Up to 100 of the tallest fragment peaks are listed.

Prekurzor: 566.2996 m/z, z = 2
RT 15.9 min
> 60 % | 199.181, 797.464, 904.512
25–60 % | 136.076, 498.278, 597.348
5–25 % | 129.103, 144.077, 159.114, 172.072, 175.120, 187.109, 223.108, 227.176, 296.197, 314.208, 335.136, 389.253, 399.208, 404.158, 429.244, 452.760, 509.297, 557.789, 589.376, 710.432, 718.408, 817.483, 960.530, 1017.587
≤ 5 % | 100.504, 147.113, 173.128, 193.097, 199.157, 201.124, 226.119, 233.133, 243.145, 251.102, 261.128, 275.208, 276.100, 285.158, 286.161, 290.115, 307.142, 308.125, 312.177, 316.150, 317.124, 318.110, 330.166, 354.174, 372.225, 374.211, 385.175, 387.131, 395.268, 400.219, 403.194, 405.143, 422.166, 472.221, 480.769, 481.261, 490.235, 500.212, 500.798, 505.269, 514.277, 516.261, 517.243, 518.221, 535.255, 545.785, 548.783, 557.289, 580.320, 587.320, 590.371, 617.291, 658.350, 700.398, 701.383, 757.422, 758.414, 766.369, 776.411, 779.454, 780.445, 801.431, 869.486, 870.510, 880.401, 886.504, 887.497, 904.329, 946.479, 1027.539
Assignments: Y immonium (136.08); a(2) (144.08); internal VS-CO (159.11); b(2) (172.07); internal SL-CO (173.13); y(1) (175.12); internal VS (187.11); internal SL (201.12); internal YS-CO (223.11); internal YS (251.10); internal GYS-H2O (290.12); a(3) (307.14); internal GYS (308.13); y(2) (312.18); b(3)-H2O (317.12); b(3)-NH3 (318.11); b(3) (335.14); y(3) (399.21); b(4)-H2O (404.16); b(4)-NH3 (405.14); b(4) (422.17); y(8)++ (480.77); y(4) (498.28); b(5)-H2O (517.24); b(5)-NH3 (518.22); b(5) (535.26); p-H2O++ (557.29); p-NH3++ (557.79); y(5)-NH3 (580.32); y(5) (597.35); b(6)-NH3 (617.29); y(6) (710.43); y(7)-H2O (779.45); y(7)-NH3 (780.45); y(7) (797.46); y(8) (960.53)
Plausible peptides:
1) NGYSLVVSHR	99%
Elemental formula: C49H78N16O15
Species: Methanococcus maripaludis
Precursor neutral mass: 1130.585 Da
Residues whose order the peaks leave open: N1-G2

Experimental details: The study covers Nitratidesulfovibrio vulgaris str. Hildenborough and Methanococcus maripaludis S2. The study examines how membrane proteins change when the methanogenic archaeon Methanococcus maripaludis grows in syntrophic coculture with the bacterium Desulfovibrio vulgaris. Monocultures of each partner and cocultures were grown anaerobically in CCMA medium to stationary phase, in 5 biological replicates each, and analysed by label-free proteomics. Recorded for this sample: treatment: monoculture; material: whole cells; medium: CCMA medium, anaerobic, 37 °C; time: stationary phase. The proteins underwent trypsin digestion. Setup: Orbitrap Exploris 480, HCD.